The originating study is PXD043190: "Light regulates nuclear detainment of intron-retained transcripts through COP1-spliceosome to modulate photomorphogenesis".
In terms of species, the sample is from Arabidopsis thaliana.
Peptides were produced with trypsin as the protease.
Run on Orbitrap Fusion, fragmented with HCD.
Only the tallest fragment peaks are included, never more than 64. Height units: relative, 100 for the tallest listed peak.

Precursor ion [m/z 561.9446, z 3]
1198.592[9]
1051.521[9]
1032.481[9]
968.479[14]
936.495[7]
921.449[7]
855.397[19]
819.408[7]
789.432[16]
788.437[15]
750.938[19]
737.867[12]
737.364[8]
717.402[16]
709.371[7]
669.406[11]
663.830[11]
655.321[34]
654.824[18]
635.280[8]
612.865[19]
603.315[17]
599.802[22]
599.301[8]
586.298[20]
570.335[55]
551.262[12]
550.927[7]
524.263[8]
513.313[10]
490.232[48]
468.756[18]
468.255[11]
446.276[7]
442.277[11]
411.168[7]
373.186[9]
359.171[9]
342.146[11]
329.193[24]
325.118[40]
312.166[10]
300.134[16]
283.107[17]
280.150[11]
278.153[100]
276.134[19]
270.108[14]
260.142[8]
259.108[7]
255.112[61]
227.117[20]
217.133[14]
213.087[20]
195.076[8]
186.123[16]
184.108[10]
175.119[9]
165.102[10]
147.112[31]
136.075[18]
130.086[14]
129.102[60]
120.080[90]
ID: NPFQFDFGKLPDMK
Conf.: almost certain
Mods: none
Chemical formula: C79H114N18O21S
Monoisotopic mass: 1682.8127 Da
Precursor mass error: -0.4 ppm
Bond coverage: 8 of 13
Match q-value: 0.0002
Fragment ions:
1198.592[9] <?>
1051.521[9] <?>
1032.481[9] <?>
968.479[14] <?>
936.495[7] <?>
921.449[7] <?>
855.397[19] <?>
819.408[7] <?>
789.432[16] <?>
788.437[15] <y7>
750.938[19] <?>
737.867[12] <?>
737.364[8] <?>
717.402[16] <?>
709.371[7] <?>
669.406[11] <?>
663.830[11] <?>
655.321[34] <?>
654.824[18] <?>
635.280[8] <internal PFQFD>
612.865[19] <?>
603.315[17] <y5>
599.802[22] <?>
599.301[8] <y10^2>
586.298[20] <?>
570.335[55] <?>
551.262[12] <?>
550.927[7] <?>
524.263[8] <?>
513.313[10] <?>
490.232[48] <y4>
468.756[18] <?>
468.255[11] <y8^2>
446.276[7] <internal FGKL>
442.277[11] <?>
411.168[7] <?>
373.186[9] <internal PFQ>
359.171[9] <b3>
342.146[11] <b3-NH3>
329.193[24] <?>
325.118[40] <?>
312.166[10] <?>
300.134[16] <?>
283.107[17] <?>
280.150[11] <?>
278.153[100] <y2>
276.134[19] <?>
270.108[14] <?>
260.142[8] <y2-H2O>
259.108[7] <?>
255.112[61] <?>
227.117[20] <?>
217.133[14] <?>
213.087[20] <?>
195.076[8] <b2-NH3>
186.123[16] <?>
184.108[10] <a2>
175.119[9] <?>
165.102[10] <?>
147.112[31] <y1>
136.075[18] <?>
130.086[14] <y1-NH3>
129.102[60] <y1-H2O>
120.080[90] <imm F>